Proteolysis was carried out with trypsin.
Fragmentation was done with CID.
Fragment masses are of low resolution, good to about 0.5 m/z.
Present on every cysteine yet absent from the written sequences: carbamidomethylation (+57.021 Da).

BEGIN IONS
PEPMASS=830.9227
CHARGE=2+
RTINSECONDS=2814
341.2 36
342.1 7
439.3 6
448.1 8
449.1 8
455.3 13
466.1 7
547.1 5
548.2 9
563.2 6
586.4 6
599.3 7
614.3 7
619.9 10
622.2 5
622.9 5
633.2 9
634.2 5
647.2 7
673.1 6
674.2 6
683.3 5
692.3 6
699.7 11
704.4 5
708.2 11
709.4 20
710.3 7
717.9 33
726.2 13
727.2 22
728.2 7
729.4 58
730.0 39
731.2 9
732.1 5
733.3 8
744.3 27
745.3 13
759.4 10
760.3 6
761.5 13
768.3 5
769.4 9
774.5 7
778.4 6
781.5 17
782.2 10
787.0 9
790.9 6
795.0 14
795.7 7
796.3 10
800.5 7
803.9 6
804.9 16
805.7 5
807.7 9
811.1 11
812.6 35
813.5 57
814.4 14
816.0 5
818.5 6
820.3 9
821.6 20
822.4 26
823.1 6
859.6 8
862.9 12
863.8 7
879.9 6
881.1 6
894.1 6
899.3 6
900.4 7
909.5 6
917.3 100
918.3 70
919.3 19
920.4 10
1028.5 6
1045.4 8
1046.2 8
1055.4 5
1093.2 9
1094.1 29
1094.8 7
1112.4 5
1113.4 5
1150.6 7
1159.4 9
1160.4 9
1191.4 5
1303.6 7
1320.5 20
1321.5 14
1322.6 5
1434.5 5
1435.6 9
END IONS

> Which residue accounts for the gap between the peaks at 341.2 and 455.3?
Here the gap is 114.1, a match for asparagine (N) with its residue mass of 114.0.

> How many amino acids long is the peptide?
15 residues.

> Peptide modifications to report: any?
Modifications to report: none.

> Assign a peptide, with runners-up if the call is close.
LLSSTNQPSFMNPPK
How sure: 99%
Runners-up: -

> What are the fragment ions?
y8 at 917.3 | y8 isotope at 918.3 | y3 at 341.2 | y13 2+ at 717.9 | b7 at 744.3 | b7-NH3 at 727.2 | b12 at 1320.5 | b12 isotope at 1321.5 | b7-H2O at 726.2 | y4 at 455.3 | b7 isotope at 745.3 | y10 at 1159.4 | y7 at 820.3 | y9 at 1045.4 | y6 at 733.3 | b12-NH3 at 1303.6 | y14 2+ at 774.5 | b7-NH3 isotope at 728.2 | b6-NH3 at 599.3 | y5 at 586.4 | y8-H2O at 899.3 | y9-NH3 at 1028.5 | y13 at 1434.5

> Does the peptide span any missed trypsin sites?
The peptide contains none.